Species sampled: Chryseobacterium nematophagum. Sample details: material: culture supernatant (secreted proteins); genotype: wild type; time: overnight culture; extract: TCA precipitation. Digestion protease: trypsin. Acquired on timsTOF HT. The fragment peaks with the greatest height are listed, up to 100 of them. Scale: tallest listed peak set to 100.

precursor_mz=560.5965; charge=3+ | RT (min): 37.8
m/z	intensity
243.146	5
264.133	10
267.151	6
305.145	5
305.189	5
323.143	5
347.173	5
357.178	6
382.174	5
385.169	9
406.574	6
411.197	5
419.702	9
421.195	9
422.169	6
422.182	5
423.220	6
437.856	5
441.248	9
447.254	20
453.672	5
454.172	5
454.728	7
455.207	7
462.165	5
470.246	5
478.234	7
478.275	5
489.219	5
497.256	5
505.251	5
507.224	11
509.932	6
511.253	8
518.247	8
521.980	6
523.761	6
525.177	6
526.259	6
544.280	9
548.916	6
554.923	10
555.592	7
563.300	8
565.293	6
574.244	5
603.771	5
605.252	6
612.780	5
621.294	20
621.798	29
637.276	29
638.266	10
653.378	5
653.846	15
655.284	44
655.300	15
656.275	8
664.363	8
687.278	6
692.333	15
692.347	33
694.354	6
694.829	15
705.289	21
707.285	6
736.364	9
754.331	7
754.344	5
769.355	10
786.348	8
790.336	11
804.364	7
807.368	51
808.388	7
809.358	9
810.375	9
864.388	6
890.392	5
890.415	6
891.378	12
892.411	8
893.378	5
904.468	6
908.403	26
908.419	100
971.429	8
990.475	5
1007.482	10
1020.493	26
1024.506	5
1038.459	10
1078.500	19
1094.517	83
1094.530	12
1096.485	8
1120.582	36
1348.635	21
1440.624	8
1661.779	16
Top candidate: QYFFSVTDMNKDGK - confident, 99%
Molecular formula: C75H110N18O24S; Calculated monoisotopic mass: 1678.7661 Da; Explained intensity: 42%; Bonds covered: 8 of 13; Neutral mass: 1678.768 Da
Explained peaks:
243.146 int. NK
264.133 a2
382.174 int. FFS
411.197 a3
422.169 b3-NH3
447.254 y4
462.165 int. TDMN
544.280 y5-NH3
554.923 prec-NH3 3+
612.780 y11-NH3 2+
621.294 y11 2+
621.798 y11 2+ M+1
655.284 b5-H2O
656.275 b5-NH3
692.347 y6
694.829 y12 2+
790.336 y7-NH3
807.368 y7
890.415 y8-H2O
891.378 y8-NH3
908.419 y8
1007.482 y9
1094.517 y10